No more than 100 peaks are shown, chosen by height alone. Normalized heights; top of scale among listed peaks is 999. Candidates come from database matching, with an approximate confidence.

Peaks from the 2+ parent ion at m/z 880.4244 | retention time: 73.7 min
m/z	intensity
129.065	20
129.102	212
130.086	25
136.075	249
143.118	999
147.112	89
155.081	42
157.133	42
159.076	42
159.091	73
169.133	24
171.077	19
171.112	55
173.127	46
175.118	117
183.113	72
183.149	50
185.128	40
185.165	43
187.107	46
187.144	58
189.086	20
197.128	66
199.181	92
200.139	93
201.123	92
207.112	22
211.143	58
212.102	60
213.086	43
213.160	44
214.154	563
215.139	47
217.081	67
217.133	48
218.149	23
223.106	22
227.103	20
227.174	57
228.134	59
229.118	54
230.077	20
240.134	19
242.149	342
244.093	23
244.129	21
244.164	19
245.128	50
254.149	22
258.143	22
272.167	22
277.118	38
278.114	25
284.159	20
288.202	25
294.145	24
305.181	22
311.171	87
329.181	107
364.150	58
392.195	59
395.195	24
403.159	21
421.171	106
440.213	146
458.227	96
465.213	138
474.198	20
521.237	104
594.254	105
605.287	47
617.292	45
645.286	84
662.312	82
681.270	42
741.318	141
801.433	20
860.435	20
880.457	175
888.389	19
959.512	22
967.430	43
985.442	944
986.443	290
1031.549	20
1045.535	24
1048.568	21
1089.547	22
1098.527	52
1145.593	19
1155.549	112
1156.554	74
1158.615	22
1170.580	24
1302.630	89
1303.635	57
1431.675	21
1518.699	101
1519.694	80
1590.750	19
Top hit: [Carbamidomethyl]-LASEFGIPFFEC[Carbamidomethyl]SAK (very likely, 90%)
Modified residues: carbamidomethylation on the N-terminus and carbamidomethylation on C12; Formula: C81H118N18O24S; Theoretical neutral mass: 1758.8287 Da; Precursor error: +3.1 ppm; Intensity explained: 70%; Cleavages seen: 14 of 14; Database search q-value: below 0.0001; Organism: Phaeodactylum tricornutum; Residues the ladder does not order: none
Labelled peaks: y(1)-H2O (129.10), y(1)-NH3 (130.09), a(1) (143.12), y(1) (147.11), internal-AS (159.08), b(1) (171.11), internal-IP-CO (183.15), internal-SE-CO (189.09), y(2)-H2O (200.14), y(2)-NH3 (201.12), internal-IP (211.14), a(2) (214.15), internal-SE (217.08), internal-PF-CO (217.13), y(2) (218.15), b(2) (242.15), internal-PF (245.13), internal-EF (277.12), y(3) (305.18), b(3)-H2O (311.17), b(3) (329.18), internal-SEF (364.15), internal-PFF (392.20), internal-SEFG (421.17), b(4)-H2O (440.21), b(4) (458.23), y(4) (465.21), internal-PFFE (521.24), y(5) (594.25), b(5) (605.29), b(6) (662.31), internal-PFFEC[Carbamidomethyl] (681.27), y(6) (741.32), y(7) (888.39), y(8)-H2O (967.43), y(8) (985.44), y(8) iso1 (986.44), y(9) (1098.53), y(10) (1155.55), y(10) iso1 (1156.55), y(13) (1518.70), y(13) iso1 (1519.69)

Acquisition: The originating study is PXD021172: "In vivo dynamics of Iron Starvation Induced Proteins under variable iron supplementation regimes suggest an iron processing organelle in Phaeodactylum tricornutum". Sampled organism(s): Phaeodactylum tricornutum. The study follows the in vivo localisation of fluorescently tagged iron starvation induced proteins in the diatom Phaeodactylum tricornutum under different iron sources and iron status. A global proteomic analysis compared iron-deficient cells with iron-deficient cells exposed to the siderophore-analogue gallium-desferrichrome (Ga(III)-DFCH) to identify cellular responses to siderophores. Conditions of this sample: material: cells. Digestion protease: trypsin. Instrument for these spectra: Q Exactive Plus.